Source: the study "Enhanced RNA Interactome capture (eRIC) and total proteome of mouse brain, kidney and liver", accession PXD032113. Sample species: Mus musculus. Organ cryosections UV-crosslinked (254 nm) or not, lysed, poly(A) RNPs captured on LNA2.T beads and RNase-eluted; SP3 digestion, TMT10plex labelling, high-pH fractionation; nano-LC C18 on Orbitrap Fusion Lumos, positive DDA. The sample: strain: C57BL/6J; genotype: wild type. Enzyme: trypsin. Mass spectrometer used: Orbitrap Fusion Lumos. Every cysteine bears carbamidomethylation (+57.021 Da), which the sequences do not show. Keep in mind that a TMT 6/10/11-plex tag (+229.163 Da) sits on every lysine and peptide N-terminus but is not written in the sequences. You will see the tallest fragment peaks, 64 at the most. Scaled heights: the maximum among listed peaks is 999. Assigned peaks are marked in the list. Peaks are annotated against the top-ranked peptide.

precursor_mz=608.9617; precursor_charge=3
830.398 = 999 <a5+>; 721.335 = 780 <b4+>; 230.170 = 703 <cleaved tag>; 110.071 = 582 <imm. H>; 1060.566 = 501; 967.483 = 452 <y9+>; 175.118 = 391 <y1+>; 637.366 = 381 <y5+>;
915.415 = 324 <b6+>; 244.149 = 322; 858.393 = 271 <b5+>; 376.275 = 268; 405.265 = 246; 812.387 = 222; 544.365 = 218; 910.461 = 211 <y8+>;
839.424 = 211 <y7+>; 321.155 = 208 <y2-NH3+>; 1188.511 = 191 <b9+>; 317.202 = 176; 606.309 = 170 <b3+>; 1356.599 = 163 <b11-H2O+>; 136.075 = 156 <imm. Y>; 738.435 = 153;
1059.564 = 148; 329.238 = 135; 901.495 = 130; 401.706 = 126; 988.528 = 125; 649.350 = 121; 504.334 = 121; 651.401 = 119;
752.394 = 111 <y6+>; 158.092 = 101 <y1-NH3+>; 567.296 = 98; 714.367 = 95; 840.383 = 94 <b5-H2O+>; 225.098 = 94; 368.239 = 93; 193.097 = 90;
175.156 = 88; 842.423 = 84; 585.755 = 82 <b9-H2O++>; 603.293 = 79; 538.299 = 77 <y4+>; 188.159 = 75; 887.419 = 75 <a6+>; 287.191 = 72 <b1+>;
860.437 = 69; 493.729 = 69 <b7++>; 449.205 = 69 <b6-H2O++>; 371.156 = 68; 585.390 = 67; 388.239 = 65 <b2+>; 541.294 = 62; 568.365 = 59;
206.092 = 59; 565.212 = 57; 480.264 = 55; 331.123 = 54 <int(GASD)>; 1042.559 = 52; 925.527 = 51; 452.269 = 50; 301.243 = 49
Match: GTW(diox)DHGASDVSLYR
Probability correct: 90%
Competing matches: none found
Formula: C76[13C]4H118N21[15N]O27; Mass error: -0.5 ppm; Precursor neutral mass: 1823.863 Da